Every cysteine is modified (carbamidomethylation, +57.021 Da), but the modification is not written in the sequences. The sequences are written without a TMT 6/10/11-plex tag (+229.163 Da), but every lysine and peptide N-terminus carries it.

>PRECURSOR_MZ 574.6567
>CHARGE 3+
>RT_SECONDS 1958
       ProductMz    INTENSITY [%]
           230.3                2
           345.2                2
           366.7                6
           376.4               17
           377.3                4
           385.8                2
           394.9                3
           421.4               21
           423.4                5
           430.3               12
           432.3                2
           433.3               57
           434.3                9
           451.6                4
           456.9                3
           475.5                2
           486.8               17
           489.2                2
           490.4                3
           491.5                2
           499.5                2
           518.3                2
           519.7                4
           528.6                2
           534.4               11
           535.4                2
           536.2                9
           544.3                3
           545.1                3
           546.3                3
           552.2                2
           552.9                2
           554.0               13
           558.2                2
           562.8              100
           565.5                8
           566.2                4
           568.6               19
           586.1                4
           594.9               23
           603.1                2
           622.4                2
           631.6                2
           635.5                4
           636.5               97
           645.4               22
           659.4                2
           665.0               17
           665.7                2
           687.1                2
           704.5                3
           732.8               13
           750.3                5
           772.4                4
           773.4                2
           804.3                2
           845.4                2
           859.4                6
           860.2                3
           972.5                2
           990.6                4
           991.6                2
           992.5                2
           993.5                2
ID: SPCLTALDTTGK
Confidence: very high
Modifications: only the fixed ones; Calculated mass: 1720.9435 Da; Error: +2.8 ppm; Cleavages seen: 7 of 11; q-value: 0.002; Species: Homo sapiens
Assignments: y1 = 376.4, y1 iso1 = 377.3, b6-18^2+ = 421.4, b6^2+ = 430.3, y2 = 433.3, y2 iso1 = 434.3, b7^2+ = 486.8, y8^2+ = 518.3, y3 = 534.4, b8^2+ = 544.3, precursor-18^3+ = 568.6, b9^2+ = 594.9, y4 = 635.5, b10-18^2+ = 636.5, b10^2+ = 645.4, b11-18^2+ = 665.0, y5 = 750.3, b6 = 859.4, b6 iso1 = 860.2, b7 = 972.5

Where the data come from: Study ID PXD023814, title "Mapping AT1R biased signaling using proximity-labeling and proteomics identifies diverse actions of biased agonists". Origin (species): Homo sapiens. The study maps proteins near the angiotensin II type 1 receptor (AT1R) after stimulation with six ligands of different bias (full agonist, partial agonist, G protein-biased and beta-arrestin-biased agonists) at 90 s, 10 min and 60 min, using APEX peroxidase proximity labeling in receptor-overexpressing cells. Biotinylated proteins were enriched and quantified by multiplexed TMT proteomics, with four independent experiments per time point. Sample conditions: material: cells (streptavidin-enriched proximity-labeled proteins); genotype: doxycycline-inducible AT1R-APEX overexpression; extract: biotin-streptavidin enrichment; method: TMT multiplexed labeling, Orbitrap. The peptides come from proteins digested with trypsin. Fragment ions were generated by CID. Low-resolution MS/MS; allow 0.5 m/z on fragment masses.